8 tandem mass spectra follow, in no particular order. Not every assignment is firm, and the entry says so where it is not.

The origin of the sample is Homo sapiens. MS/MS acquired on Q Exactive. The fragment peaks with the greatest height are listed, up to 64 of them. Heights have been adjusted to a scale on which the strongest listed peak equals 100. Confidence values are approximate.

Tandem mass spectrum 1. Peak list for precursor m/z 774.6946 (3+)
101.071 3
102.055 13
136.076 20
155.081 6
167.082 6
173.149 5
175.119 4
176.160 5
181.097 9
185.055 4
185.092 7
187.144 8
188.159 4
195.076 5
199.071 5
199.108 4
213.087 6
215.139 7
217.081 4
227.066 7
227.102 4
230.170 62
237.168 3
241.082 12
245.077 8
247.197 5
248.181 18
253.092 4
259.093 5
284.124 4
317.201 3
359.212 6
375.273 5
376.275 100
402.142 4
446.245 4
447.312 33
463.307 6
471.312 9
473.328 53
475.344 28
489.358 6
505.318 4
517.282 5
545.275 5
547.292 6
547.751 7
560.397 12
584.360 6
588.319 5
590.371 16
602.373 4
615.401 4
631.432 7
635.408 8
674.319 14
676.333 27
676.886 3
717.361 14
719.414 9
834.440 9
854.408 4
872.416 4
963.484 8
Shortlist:
- (+229.16)-ESTES(+79.97)SNTTIEDEDVK(+229.16): 0.45
- (+229.16)-ESTESS(+79.97)NTTIEDEDVK(+229.16): 0.25
- (+229.16)-ESTESSNTT(+79.97)IEDEDVK(+229.16): 0.15
- (+229.16)-ESTESSNT(+79.97)TIEDEDVK(+229.16): 0.15
These differ only in where the modification sits.
From protein: Calcium/calmodulin-dependent protein kinase type II subunit delta (CAMK2D, Q13557)
Position in protein: 329-344
Protein's organism: Homo sapiens
Fragment matches, assuming the first:
102.06 → immonium E
230.17 → intact tag
359.21 → b1+
376.28 → y1+
446.25 → b2+
475.34 → y2+
547.29 → b3+
590.37 → y3+
676.33 → b4+
719.41 → y4+
834.44 → y5+
963.48 → y6+

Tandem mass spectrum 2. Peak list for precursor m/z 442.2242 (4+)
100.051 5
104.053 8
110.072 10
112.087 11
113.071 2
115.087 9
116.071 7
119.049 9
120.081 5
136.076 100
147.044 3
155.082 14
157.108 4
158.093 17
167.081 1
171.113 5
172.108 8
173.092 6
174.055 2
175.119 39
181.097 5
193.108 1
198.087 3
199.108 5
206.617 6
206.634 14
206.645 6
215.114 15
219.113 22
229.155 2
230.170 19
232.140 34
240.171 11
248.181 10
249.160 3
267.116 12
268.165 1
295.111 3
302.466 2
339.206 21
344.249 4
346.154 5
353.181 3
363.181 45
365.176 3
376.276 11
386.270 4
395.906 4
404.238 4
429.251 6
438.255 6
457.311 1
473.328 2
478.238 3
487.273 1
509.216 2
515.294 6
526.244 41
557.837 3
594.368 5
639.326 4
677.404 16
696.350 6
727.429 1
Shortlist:
- (+229.16)-RAHT(+79.97)PTPGIYMGR: 0.98
Chemical formula: C71[13C]4H122N22[15N]O22PS
From protein: Transformer-2 protein homolog alpha (TRA2A, Q13595)
Position in protein: 199-211
Protein's organism: Homo sapiens
Fragment matches:
104.05 → immonium M
110.07 → immonium H
112.09 → immonium R-NH3
136.08 → immonium Y
155.08 → internal-PG
157.11 → y1-H2O+
158.09 → y1-NH3+
171.11 → internal-GI
175.12 → y1+
181.10 → internal-PT-H2O
199.11 → internal-PT
215.11 → y2-NH3+
229.16 → b2++
230.17 → intact tag
232.14 → y2+
267.12 → internal-YM-CO
268.17 → internal-PGI
295.11 → internal-YM
339.21 → b4-H3PO4++
346.15 → y3-NH3+
353.18 → internal-PTPG
363.18 → y3+
386.27 → b1+
438.26 → b6-H3PO4++
457.31 → b2+
478.24 → b6-H2O++
509.22 → y4-NH3+
515.29 → b8-H3PO4++
526.24 → y4+
594.37 → b3+
639.33 → y5+
677.40 → b4-H3PO4+
696.35 → y6+

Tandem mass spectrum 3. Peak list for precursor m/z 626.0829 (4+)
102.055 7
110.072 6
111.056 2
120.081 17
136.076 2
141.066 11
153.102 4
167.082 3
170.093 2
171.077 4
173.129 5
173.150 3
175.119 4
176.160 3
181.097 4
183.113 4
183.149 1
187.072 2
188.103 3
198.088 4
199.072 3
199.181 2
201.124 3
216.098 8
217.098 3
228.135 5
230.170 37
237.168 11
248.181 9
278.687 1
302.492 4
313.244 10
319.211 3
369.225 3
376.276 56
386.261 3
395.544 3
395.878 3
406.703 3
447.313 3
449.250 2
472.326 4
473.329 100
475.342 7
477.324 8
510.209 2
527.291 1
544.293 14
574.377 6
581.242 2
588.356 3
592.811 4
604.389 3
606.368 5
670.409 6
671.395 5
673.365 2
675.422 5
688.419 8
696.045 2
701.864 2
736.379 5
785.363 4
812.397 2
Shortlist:
- (+229.16)-QADRRQS(+79.97)MAFSILNTPK(+229.16): 0.98
Chemical formula: C99[13C]8H180N29[15N]2O33PS
From protein: Nuclear mitotic apparatus protein 1 (NUMA1, Q14980)
Position in protein: 2041-2057
Protein's organism: Homo sapiens
Fragment matches:
120.08 → immonium F
173.13 → internal-SI-CO
183.11 → internal-SI-H2O
187.07 → internal-AD
188.10 → internal-NT-CO
198.09 → internal-NT-H2O
201.12 → internal-SI
216.10 → internal-NT
217.10 → internal-NT iso1
228.14 → internal-LN
230.17 → intact tag
237.17 → y2++
278.69 → y3-H2O++
376.28 → y1+
473.33 → y2+
527.29 → b7-H3PO4++
544.29 → b3+
574.38 → y3+
592.81 → b8-H3PO4++
670.41 → y4-H2O+
671.40 → y4-NH3+
688.42 → y4+
701.86 → b10-H3PO4++
785.36 → b11-H2O++

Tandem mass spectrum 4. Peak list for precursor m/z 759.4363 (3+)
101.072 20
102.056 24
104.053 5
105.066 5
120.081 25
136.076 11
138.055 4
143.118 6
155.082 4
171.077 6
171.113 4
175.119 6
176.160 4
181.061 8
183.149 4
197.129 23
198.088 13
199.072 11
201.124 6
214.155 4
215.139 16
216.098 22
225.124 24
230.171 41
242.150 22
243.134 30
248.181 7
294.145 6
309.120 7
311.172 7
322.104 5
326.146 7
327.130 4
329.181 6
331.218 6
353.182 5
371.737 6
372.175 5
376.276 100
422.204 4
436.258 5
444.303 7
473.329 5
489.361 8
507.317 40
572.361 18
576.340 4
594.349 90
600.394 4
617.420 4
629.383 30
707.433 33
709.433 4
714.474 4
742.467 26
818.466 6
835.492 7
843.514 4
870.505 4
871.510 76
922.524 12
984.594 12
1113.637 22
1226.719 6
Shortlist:
- (+229.16)-TLQGLEIELQSQLSMK(+229.16): 0.80
- (+229.16)-TIQGLEIELQSQLSMK(+229.16): 0.20
Fragment matches, assuming the first:
101.07 → immonium Q
102.06 → immonium E
104.05 → immonium M
143.12 → internal-GL-CO
171.11 → internal-GL
198.09 → internal-QS-H2O
201.12 → internal-LS
214.16 → internal-LQ-CO
215.14 → internal-LE-CO
216.10 → internal-QS
225.12 → internal-LE-H2O
230.17 → intact tag
242.15 → internal-LQ
243.13 → internal-LE
311.17 → internal-LQS-H2O
329.18 → internal-LQS
331.22 → b1+
372.18 → internal-EIE
376.28 → y1+
444.30 → b2+
507.32 → y2+
572.36 → b3+
576.34 → y3-H2O+
594.35 → y3+
629.38 → b4+
707.43 → y4+
714.47 → a5+
742.47 → b5+
818.47 → y5-NH3+
835.49 → y5+
843.51 → a6+
871.51 → b6+
922.52 → y6+
984.59 → b7+
1113.64 → b8+
1226.72 → b9+

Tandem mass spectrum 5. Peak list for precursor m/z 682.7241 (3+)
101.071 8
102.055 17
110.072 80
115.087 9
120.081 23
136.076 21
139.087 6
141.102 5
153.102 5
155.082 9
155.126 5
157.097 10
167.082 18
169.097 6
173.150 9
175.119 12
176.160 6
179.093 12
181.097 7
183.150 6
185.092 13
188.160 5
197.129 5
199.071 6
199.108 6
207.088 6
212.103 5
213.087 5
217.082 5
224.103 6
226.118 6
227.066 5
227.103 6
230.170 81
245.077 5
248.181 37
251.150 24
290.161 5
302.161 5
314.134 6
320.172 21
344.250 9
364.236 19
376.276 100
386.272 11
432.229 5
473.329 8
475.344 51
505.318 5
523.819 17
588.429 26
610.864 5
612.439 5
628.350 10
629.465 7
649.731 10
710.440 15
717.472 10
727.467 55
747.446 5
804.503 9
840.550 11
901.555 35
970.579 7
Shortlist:
- (+229.16)-RLIDLHS(+79.97)PSEIVK(+229.16) at M+1: 0.99
Chemical formula: C83[13C]8H156N21[15N]2O27P
From protein: Small ribosomal subunit protein uS10 (RPS20, P60866)
Position in protein: 87-99
Protein's organism: Homo sapiens
Fragment matches:
102.06 → immonium E
110.07 → immonium H
157.10 → internal-PS-CO
167.08 → internal-PS-H2O
185.09 → internal-PS
199.07 → internal-SE-H2O
217.08 → internal-SE
230.17 → intact tag
251.15 → internal-LH
314.13 → internal-PSE
364.24 → b4++
376.28 → y1+
386.27 → b1+
475.34 → y2+
523.82 → b7-H3PO4++
588.43 → y3+
610.86 → y9-H3PO4++
612.44 → b3+
649.73 → parent-H3PO4+++
710.44 → b4-NH3+
717.47 → y4+
727.47 → b4+
804.50 → y5+
840.55 → b5+
901.56 → y6+
970.58 → y7-H3PO4+

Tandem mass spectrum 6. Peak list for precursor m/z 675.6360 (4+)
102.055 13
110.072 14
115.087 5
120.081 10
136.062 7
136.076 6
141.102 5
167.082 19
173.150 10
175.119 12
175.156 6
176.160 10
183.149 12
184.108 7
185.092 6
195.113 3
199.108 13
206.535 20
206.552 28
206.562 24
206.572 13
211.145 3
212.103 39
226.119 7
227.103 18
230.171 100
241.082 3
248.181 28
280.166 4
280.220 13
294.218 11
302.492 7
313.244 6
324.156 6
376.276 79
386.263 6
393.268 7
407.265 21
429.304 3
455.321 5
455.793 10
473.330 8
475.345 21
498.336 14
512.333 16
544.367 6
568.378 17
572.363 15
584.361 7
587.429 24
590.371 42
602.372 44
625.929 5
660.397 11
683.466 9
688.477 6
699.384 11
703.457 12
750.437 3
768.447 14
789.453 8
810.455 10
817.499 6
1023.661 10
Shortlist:
- (+229.16)-K(+229.16)PEPIPEPK(+229.16)EPS(+79.97)PEK(+229.16) at M+1: 0.99
Chemical formula: C109[13C]16H205N22[15N]4O36P
From protein: Serine/arginine repetitive matrix protein 1 (SRRM1, Q8IYB3)
Position in protein: 249-263
Protein's organism: Homo sapiens
Fragment matches:
102.06 → immonium E
230.17 → intact tag
294.22 → b1++
324.16 → internal-PEP
376.28 → y1+
407.27 → b3++
455.79 → b4++
512.33 → b5++
584.36 → y3-H2O+
587.43 → b1+
602.37 → y3+
768.45 → y5-H3PO4+
789.45 → y10-H3PO4++
810.46 → internal-PEPK(+229.16)E
1023.66 → b5+

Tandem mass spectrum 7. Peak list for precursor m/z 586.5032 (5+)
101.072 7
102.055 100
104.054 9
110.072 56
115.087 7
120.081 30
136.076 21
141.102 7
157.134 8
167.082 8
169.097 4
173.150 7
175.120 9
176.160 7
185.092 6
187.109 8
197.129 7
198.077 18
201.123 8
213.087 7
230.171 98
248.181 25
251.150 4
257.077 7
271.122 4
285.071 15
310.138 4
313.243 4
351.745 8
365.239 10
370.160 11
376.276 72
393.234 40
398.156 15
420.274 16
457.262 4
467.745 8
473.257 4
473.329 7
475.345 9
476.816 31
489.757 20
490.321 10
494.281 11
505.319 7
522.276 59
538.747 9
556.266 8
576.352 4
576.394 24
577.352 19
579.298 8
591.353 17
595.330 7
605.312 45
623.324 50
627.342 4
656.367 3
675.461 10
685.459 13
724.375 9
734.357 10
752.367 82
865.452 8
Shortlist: no confident match

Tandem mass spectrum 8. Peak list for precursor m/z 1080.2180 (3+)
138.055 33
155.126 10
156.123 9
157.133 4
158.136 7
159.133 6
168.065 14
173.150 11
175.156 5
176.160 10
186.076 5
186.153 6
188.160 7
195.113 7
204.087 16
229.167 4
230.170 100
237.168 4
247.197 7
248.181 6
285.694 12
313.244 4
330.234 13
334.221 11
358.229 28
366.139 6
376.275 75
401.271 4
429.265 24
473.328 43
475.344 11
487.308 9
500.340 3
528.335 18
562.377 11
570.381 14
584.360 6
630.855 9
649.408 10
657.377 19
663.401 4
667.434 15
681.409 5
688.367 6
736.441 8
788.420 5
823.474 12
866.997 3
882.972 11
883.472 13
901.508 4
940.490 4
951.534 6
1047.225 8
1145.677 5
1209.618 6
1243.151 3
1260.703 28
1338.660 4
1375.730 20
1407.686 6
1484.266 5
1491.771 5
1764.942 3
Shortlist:
- (+229.16)-QAVEMK(+229.16)N(+0.98)DK(+229.16)S(+79.97)EEEQSSSSVK(+229.16) at M+1: 0.90
Chemical formula: C121[13C]16H230N29[15N]4O51PS
From protein: Heterogeneous nuclear ribonucleoproteins C1/C2 (HNRNPC, P07910)
Position in protein: 224-243
Protein's organism: Homo sapiens
Fragment matches:
230.17 → intact tag
330.23 → a1+
358.23 → b1+
376.28 → y1+
401.27 → a2+
429.27 → b2+
475.34 → y2+
500.34 → a3+
528.34 → b3+
562.38 → y3+
630.86 → b7++
649.41 → y4+
657.38 → b4+
688.37 → b8++
736.44 → y5+
788.42 → b5+
823.47 → y6+
867.00 → b9++
882.97 → y12-H3PO4++
883.47 → y12-H3PO4++ iso1
901.51 → b10-H3PO4++
940.49 → y13-H3PO4++
951.53 → y7+
1047.23 → parent-H3PO4+++
1145.68 → b6+
1209.62 → y9+
1260.70 → b7+
1338.66 → y10+
1375.73 → b8+
1407.69 → y11-H3PO4+
1764.94 → y12-H3PO4+